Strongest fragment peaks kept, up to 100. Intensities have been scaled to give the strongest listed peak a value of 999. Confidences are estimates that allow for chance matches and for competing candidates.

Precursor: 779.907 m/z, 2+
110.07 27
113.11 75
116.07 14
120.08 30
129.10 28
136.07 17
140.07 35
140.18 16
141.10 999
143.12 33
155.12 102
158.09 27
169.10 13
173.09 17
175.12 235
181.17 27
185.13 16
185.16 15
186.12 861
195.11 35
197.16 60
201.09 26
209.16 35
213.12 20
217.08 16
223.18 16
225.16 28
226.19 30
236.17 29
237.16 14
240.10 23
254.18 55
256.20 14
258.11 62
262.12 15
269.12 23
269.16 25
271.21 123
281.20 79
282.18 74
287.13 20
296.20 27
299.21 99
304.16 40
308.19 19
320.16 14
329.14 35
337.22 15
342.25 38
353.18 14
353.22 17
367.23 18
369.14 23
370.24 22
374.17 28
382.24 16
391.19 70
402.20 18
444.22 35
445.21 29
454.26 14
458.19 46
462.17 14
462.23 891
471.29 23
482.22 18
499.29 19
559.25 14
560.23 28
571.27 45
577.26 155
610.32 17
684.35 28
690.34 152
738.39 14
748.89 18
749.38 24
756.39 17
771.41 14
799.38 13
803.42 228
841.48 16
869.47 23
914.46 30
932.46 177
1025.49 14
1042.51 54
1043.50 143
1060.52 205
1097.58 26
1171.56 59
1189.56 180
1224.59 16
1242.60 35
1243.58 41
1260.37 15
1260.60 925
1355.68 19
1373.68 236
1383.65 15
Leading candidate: (+57.02)-KIAEQELLDASER
How sure: fairly confident, 90%
Mods: carbamidomethylation on the N-terminus | Monoisotopic mass: 1557.7999 Da | Share of listed intensity explained: 71% | Backbone bonds with an ion: 12 of 12 | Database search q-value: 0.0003 | Measured neutral mass: 1557.799 Da
Peak identities: 158.09 (y1-NH3), 173.09 (internal AE-CO), 175.12 (y1), 185.13 (internal IA), 186.12 (b1), 201.09 (internal AE), 217.08 (internal SE), 240.10 (internal EQ-H2O), 258.11 (internal EQ), 271.21 (a2), 281.20 (b2-H2O), 282.18 (b2-NH3), 287.13 (y2-NH3), 299.21 (b2), 304.16 (y2), 329.14 (internal AEQ), 342.25 (a3), 370.24 (b3), 374.17 (y3-NH3), 391.19 (y3), 444.22 (y4-H2O), 445.21 (y4-NH3), 458.19 (internal AEQE), 462.23 (y4), 471.29 (a4), 499.29 (b4), 559.25 (y5-H2O), 560.23 (y5-NH3), 577.26 (y5), 610.32 (b5-NH3), 690.34 (y6), 756.39 (b6), 803.42 (y7), 869.47 (b7), 914.46 (y8-H2O), 932.46 (y8), 1042.51 (y9-H2O), 1043.50 (y9-NH3), 1060.52 (y9), 1097.58 (b9), 1189.56 (y10), 1242.60 (y11-H2O), 1243.58 (y11-NH3), 1260.60 (y11), 1355.68 (y12-H2O), 1373.68 (y12)

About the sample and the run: Experimental condition: genotype: wild type. Enzymatic digestion was performed using trypsin. Spectra were acquired by HCD fragmentation.